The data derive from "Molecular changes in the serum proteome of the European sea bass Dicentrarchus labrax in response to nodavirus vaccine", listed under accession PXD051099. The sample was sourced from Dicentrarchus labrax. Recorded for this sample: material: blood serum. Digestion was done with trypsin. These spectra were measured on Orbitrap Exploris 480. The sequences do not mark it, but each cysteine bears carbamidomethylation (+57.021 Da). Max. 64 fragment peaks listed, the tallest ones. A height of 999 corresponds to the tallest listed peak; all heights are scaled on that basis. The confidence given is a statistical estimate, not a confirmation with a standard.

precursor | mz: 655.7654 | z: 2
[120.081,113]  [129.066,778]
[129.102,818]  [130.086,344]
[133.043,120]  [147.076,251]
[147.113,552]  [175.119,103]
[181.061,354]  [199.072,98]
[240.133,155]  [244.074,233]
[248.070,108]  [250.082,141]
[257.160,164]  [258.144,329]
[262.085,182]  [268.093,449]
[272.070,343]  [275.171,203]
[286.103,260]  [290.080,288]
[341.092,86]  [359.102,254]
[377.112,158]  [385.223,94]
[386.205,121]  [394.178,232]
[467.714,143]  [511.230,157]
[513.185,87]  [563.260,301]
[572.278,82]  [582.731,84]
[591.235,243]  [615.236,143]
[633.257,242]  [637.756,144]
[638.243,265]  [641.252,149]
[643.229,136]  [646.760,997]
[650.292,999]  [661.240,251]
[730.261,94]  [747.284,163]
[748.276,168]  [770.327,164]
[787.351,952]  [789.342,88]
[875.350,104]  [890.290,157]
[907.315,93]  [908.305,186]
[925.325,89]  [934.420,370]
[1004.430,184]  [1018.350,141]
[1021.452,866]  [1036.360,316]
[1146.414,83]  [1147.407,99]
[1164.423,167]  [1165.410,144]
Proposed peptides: {"[Acetyl]-SCSFHSCQQK": "fairly confident"}
Mods: acetylation on the N-terminus; Theoretical neutral mass: 1309.5180 Da; Intensity explained: 69%; Backbone bonds with an ion: 8 of 9; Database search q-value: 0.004; Stretches of unproven order: S1-C2
Assignments: 120.081 is imm(F) | 129.102 is y1-18 | 130.086 is y1-17 | 133.043 is imm(C(cam)) | 147.113 is y1 | 248.070 is CS internal | 257.160 is y2-18 | 258.144 is y2-17 | 262.085 is a2 | 272.070 is b2-18 | 275.171 is y2 | 290.080 is b2 | 359.102 is b3-18 | 377.112 is b3 | 386.205 is y3-17 | 394.178 is y6(2+) | 467.714 is y7(2+) | 511.230 is y8(2+) | 513.185 is HSCQ internal | 563.260 is y4 | 582.731 is y9-17(2+) | 643.229 is b5-18 | 646.760 is precursor-18(2+) | 650.292 is y5 | 661.240 is b5 | 730.261 is b6-18 | 748.276 is b6 | 770.327 is y6-17 | 787.351 is y6 | 890.290 is b7-18 | 908.305 is b7 | 934.420 is y7 | 1004.430 is y8-17 | 1018.350 is b8-18 | 1021.452 is y8 | 1036.360 is b8 | 1146.414 is b9-18 | 1164.423 is b9